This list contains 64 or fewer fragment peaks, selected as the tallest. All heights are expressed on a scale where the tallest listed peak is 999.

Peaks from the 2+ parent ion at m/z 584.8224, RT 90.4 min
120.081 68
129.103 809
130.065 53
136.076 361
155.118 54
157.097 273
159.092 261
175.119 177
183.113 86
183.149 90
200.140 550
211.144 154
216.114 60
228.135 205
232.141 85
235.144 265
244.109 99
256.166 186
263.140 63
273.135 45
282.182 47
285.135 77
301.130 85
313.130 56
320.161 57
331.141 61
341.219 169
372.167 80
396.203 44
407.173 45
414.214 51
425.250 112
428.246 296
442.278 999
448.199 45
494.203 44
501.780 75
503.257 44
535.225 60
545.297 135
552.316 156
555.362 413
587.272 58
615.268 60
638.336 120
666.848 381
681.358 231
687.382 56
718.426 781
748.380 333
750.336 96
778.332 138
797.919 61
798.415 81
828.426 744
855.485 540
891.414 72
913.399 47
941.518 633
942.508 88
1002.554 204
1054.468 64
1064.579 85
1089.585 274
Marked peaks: 175.119 [y1], 552.316 [y4], 681.358 [y5], 828.426 [y6], 941.518 [y7], 228.135 [b2], 341.219 [b3], 200.140 [a2], 120.081 [imm. F], 136.076 [imm. Y]
Peptide candidates:
1) NLLFETYLR: 99%
Modifications: none
Theoretical neutral mass: 1167.6288 Da
Matched intensity: 27%
Bonds covered: 5 of 8
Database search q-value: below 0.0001
Protein's organism: Moorella thermoacetica
Observed mass: 1167.630 Da
Order not fixed by the main ion series: N1-L2, T6-L8
Probable co-eluting peptide: GVVYGWSFHYIPIGR (3+), giving 157.097 [b2], 232.141 [y2], 256.166 [b3], 442.278 [y4], 555.362 [y5], 718.426 [y6], 855.485 [y7], 1002.554 [y8], 1089.585 [y9]

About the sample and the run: The sample was taken from Moorella thermoacetica ATCC 39073. Recorded for this sample: strain: ATCC 39073. The digestion used trypsin. The measurements used Orbitrap Fusion Lumos as the mass spectrometer and HCD for fragmentation.